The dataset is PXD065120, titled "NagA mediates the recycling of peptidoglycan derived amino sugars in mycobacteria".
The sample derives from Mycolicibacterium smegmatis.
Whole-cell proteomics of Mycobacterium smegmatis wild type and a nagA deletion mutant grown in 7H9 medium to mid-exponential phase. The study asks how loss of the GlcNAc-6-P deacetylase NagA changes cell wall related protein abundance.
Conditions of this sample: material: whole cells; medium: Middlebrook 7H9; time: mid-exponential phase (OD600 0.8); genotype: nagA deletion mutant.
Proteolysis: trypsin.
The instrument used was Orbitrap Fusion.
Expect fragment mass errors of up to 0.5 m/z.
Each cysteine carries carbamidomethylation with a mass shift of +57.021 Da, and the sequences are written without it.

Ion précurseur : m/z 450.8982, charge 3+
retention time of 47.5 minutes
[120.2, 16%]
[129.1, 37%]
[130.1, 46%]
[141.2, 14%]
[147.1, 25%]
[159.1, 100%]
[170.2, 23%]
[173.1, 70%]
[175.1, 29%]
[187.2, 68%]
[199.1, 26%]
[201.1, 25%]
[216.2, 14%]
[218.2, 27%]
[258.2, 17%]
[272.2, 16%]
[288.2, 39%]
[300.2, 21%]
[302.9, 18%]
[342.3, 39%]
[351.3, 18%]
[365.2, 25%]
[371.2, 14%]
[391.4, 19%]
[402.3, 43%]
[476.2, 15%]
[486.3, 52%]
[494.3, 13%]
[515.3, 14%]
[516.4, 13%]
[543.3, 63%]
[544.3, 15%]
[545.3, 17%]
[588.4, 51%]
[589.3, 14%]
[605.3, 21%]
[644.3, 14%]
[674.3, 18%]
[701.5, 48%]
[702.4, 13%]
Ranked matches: {"RTLDGWQEFAK": "almost certain, 99%"}
Modified residues: none
Precursor error: -0.0 ppm
Bonds covered: 8 of 10
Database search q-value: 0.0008
Source protein: Aspartate--tRNA(Asp/Asn) ligase (aspS, A0QWN3)
Location: 325-335
Organism: Mycolicibacterium smegmatis
Measured neutral mass: 1349.673 Da
Matched peaks:
[120.2, 16%] <F immonium>
[129.1, 37%] <a1 or y1-18>
[130.1, 46%] <b2(2+) or y1-17>
[141.2, 14%] <?>
[147.1, 25%] <y1>
[159.1, 100%] <W immonium>
[170.2, 23%] <?>
[173.1, 70%] <?>
[175.1, 29%] <?>
[187.2, 68%] <?>
[199.1, 26%] <?>
[201.1, 25%] <y2-17>
[216.2, 14%] <?>
[218.2, 27%] <y2>
[258.2, 17%] <b2>
[272.2, 16%] <b5(2+)>
[288.2, 39%] <?>
[300.2, 21%] <?>
[302.9, 18%] <?>
[342.3, 39%] <?>
[351.3, 18%] <?>
[365.2, 25%] <y3>
[371.2, 14%] <b3>
[391.4, 19%] <?>
[402.3, 43%] <?>
[476.2, 15%] <y4-18>
[486.3, 52%] <b4>
[494.3, 13%] <y4>
[515.3, 14%] <?>
[516.4, 13%] <?>
[543.3, 63%] <b5>
[544.3, 15%] <b5 iso1>
[545.3, 17%] <?>
[588.4, 51%] <?>
[589.3, 14%] <?>
[605.3, 21%] <y5-17>
[644.3, 14%] <?>
[674.3, 18%] <?>
[701.5, 48%] <?>
[702.4, 13%] <?>